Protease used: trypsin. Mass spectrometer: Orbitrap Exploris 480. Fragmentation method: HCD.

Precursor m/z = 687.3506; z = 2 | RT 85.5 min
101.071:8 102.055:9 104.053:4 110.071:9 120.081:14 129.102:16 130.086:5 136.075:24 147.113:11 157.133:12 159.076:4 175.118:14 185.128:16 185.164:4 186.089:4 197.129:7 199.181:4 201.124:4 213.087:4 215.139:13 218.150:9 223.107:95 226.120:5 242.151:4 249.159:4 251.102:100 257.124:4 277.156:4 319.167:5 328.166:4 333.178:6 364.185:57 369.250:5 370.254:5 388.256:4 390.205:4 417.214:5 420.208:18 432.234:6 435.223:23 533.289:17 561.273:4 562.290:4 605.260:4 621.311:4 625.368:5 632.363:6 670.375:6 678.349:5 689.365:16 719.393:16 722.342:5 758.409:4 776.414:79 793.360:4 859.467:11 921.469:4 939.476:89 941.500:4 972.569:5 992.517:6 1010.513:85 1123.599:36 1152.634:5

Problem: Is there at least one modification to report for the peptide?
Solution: No, none.

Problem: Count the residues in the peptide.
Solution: Residues: 13.

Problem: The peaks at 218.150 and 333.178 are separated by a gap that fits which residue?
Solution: Gap: 115.028 | Match: aspartate (D) | Residue mass: 115.027

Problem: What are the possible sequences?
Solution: SYLAYGSVLSDAK
Confidence in the match: 0.99
Other contenders: none found

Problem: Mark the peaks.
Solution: 251.102 [b_2], 223.107 [a_2], 939.476 [y_9], 1010.513 [y_10], 776.414 [y_8], 364.185 [b_3], 1123.599 [y_11], 136.075 [imm(Y)], 435.223 [b_4], 420.208 [y_4], 533.289 [y_5], 129.102 [y_1-H2O], 719.393 [y_7], 185.128 [internal LA], 157.133 [internal LA-CO], 147.113 [y_1], 218.150 [y_2], 632.363 [y_6], 333.178 [y_3], 130.086 [y_1-NH3], 417.214 [b_4-H2O], 678.349 [prec-H2O++], 201.124 [y_2-NH3], 758.409 [y_8-H2O], 277.156 [internal YL], 921.469 [y_9-H2O], 249.159 [internal YL-CO]

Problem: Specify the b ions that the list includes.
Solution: b2, b3 and b4.

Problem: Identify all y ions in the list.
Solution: y1, y2, y3, y4, y5, y6, y7, y8, y9, y10 and y11.

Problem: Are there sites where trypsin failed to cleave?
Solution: No missed cleavages.

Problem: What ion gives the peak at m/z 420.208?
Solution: m/z 420.208: y_4, the last 4 residues (SDAK), charge 1+.